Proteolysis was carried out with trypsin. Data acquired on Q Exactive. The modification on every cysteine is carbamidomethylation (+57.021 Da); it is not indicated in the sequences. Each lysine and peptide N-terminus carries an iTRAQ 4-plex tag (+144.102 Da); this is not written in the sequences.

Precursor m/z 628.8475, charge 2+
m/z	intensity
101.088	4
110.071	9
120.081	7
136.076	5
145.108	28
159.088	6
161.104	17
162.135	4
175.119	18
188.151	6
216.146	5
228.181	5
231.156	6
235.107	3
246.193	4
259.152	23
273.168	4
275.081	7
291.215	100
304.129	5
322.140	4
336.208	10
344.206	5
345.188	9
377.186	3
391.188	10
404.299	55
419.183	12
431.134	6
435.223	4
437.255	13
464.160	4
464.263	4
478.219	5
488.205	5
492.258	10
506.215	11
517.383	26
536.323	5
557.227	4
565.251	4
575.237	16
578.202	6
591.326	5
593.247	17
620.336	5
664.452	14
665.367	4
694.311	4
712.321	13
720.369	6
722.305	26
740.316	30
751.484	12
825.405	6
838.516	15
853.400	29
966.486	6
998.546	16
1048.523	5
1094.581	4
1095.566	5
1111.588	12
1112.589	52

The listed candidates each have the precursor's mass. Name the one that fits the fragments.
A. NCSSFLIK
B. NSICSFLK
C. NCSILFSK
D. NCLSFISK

A. The b and y ions that match come to 14 for A, 6 for B, 8 for C and 6 for D.

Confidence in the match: high, 99%
Peak labels: 120.081: immonium F | 145.108: tag ion | 231.156: a1 | 235.107: SF internal | 259.152: b1 | 291.215: y1 | 304.129: SSF-18 internal | 322.140: SSF internal | 391.188: a2 | 404.299: y2 | 419.183: b2 | 435.223: SSFL internal | 478.219: a3 | 488.205: b3-18 | 506.215: b3 | 517.383: y3 | 565.251: a4 | 575.237: b4-18 | 593.247: b4 | 620.336: p-17^2 | 664.452: y4 | 712.321: a5 | 722.305: b5-18 | 740.316: b5 | 751.484: y5 | 825.405: a6 | 838.516: y6 | 853.400: b6 | 966.486: b7 | 998.546: y7